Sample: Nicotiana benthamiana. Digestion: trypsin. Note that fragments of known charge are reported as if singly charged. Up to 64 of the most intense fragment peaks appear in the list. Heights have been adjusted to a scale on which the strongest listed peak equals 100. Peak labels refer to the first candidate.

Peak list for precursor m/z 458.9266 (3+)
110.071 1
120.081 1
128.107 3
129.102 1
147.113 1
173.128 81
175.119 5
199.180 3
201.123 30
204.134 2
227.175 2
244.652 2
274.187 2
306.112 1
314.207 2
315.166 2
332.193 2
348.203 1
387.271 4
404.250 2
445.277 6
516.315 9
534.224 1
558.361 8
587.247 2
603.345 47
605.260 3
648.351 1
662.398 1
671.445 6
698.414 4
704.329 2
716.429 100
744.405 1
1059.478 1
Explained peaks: [(147.113, "y(1)"), (204.134, "y(2)"), (332.193, "y(3)"), (445.277, "y(4)"), (558.361, "y(5)"), (671.445, "y(6)"), (306.112, "b(3)"), (534.224, "b(5)"), (605.260, "b(6)"), (704.329, "b(7)"), (129.102, "y(1)-H2O"), (315.166, "y(3)-NH3"), (587.247, "b(6)-H2O")]
Possible identities:
1) SM[Oxidation]AVEAVLLLQGK 90%
Calculated monoisotopic mass: 1373.7588 Da | Explained intensity: 11% | Measured neutral mass: 1373.758 Da | Residues whose order the peaks leave open: S1-A3, V4-E5